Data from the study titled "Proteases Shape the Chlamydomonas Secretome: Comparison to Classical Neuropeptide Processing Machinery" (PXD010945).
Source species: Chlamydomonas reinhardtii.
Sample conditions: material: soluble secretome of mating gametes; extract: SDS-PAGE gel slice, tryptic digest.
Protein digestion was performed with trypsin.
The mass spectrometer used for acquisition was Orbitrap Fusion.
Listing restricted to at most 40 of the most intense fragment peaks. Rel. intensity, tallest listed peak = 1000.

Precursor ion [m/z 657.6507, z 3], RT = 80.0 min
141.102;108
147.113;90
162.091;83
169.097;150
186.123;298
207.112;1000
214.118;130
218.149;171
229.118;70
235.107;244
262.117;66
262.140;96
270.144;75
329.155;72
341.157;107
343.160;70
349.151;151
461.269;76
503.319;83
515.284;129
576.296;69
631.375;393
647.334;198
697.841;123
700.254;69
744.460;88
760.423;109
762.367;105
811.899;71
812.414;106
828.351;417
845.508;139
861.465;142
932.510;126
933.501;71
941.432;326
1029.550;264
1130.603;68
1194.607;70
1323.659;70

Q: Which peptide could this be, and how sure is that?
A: SFNVEAEDSM[Oxidation]TIGALKDK
Estimated confidence: firm

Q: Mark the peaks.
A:
m/z 147.113: y1
m/z 186.123: internal-NV-CO
m/z 207.112: a2
m/z 214.118: internal-NV
m/z 229.118: internal-VE
m/z 235.107: b2
m/z 262.117: internal-FN
m/z 262.140: y2
m/z 343.160: internal-NVE
m/z 349.151: b3
m/z 503.319: y4
m/z 631.375: y6
m/z 697.841: y13^2+
m/z 744.460: y7
m/z 762.367: y14^2+
m/z 811.899: y15^2+
m/z 845.508: y8
m/z 1130.603: y11-CH4SO
m/z 1194.607: y11

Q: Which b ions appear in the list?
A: b2 and b3.